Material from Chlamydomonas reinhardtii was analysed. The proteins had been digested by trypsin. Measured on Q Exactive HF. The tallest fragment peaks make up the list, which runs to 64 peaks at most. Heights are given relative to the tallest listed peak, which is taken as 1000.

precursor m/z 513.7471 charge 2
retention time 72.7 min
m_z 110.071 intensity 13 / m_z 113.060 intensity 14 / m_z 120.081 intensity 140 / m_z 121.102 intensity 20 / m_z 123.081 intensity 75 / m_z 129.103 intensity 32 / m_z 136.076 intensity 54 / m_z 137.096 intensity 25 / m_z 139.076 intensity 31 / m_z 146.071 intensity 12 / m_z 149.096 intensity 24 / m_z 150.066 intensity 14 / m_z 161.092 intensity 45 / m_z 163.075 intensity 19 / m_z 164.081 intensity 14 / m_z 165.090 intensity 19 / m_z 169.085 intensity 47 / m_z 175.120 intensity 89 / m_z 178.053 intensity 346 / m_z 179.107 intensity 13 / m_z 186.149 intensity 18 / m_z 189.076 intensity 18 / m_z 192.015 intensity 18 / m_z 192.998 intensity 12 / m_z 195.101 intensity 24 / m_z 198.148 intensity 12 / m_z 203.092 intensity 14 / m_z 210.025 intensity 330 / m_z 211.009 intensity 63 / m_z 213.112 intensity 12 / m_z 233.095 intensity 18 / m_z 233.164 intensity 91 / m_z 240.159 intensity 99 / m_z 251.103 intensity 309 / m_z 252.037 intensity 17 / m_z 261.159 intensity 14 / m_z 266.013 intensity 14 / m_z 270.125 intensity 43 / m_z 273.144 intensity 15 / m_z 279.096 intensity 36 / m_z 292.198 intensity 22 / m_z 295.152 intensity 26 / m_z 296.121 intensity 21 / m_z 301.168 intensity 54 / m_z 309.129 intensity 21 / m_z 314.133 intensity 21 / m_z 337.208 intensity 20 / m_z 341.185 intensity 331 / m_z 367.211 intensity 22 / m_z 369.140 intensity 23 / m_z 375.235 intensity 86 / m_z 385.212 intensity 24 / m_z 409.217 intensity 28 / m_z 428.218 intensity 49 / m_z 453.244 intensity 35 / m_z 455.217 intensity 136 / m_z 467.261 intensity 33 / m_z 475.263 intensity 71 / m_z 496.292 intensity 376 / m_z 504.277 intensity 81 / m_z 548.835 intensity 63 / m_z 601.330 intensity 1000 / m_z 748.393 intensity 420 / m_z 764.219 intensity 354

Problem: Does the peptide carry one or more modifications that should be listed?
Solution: Nope.

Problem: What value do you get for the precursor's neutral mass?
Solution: Subtract 1.00728 from the m/z and multiply the result by 2: 1025.480 Da.

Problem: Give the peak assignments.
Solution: 175.12 is y1, 375.24 is y3, 504.28 is y4, 601.33 is y5, 301.17 is y5^2, 748.39 is y6, 279.10 is b2, 251.10 is a2, 314.13 is internal-PES, 120.08 is F immonium, 136.08 is Y immonium

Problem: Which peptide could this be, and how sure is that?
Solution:
1. DYFPESIR (prob. 98%)

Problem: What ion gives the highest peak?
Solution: The ion y5 accounts for m/z 601.330: the last 5 residues (PESIR), charge 1+.

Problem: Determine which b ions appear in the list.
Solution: b2.